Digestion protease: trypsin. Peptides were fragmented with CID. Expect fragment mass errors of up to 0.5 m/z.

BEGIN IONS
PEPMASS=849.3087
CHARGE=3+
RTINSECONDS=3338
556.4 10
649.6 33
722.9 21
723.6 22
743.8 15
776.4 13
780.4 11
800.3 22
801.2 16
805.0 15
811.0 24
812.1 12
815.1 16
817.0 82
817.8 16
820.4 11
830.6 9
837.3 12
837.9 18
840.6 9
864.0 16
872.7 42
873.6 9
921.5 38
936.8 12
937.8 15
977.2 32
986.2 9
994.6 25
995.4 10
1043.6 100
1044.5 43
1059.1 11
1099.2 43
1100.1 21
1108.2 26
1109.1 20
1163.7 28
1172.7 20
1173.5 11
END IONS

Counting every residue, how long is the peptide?
Peptide length = 20 residues.

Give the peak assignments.
y8^2 556.4, y10^2 +GE 649.6, y11^2 +F 722.9, y12^2 +D 780.4, y13^2 +S[Phospho] 864.0, y14^2 +D 921.5, y15^2 +E 986.2, y16^2 +D 1043.6, y17^2 +E 1108.2, y18^2 +E 1172.7, y13-H3PO4^2 815.1, y14-H3PO4^2 872.7, y16-H3PO4^2 994.6, y17-H3PO4^2 1059.1, b14-H2O^2 837.9, b7 or y19^3 820.4, parent-H3PO4^3 817.0

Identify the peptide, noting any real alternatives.
SDEEDEDS[Phospho]DFGEEQRDC[Carbamidomethyl]YLK (prob. 99%)

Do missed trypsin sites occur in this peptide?
1, after R15.

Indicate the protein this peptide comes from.
Glycerol-3-phosphate acyltransferase 1, mitochondrial (Gpam, Q61586), residues 687 to 706.

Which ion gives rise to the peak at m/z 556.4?
Peak m/z 556.4 -> y8^2: the last 8 residues (EQRDCYLK), charge 2+.

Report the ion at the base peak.
The peak at m/z 1043.6 is the ion y16^2, which here means the last 16 residues (DEDSDFGEEQRDCYLK), charge 2+.